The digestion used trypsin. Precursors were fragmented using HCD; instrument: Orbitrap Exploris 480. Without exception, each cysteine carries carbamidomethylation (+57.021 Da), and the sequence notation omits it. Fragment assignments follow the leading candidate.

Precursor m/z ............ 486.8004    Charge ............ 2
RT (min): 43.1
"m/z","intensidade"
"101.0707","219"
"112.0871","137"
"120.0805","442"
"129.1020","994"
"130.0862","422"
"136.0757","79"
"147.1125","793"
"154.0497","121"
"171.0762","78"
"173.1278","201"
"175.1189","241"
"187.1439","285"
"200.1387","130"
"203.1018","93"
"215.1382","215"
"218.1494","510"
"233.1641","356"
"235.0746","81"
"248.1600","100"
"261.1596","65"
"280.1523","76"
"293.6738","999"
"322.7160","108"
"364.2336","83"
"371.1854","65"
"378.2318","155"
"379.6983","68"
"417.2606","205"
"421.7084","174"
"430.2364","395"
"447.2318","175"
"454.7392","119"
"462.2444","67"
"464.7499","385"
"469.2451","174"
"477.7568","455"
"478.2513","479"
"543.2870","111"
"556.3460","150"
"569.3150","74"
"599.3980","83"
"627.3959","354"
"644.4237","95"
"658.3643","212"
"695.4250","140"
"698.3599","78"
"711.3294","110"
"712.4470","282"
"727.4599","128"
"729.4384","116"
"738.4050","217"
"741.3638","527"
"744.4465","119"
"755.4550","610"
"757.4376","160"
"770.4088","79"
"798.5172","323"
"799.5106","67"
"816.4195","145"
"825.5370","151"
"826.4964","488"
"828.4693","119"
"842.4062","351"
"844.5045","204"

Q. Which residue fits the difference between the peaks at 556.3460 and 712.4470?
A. For a gap of 156.1010, the match is arginine (R), with residue mass 156.1011.

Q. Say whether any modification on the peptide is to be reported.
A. Nope.

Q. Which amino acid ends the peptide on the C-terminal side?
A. It is lysine (K).

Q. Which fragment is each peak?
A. y1+ 147.1125; y2+ 218.1494; y5+ 556.3460; y6+ 712.4470; y7+ 825.5370; b2+ 261.1596; b3+ 417.2606; b5+ 627.3959; b6+ 755.4550; b6++ 378.2318; b7+ 826.4964; y1-H2O+ 129.1020; y1-NH3+ 130.0862; y2-H2O+ 200.1387; y6-NH3+ 695.4250; a2+ 233.1641; a5+ 599.3980; a6+ 727.4599; imm Q 101.0707; imm R-NH3 112.0871; imm F 120.0805

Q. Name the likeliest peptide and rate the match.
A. FIRPLQAK (confidence 99%)

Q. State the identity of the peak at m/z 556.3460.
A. Peak at m/z 556.3460, assigned y5+: the last 5 residues (PLQAK), charge 1+.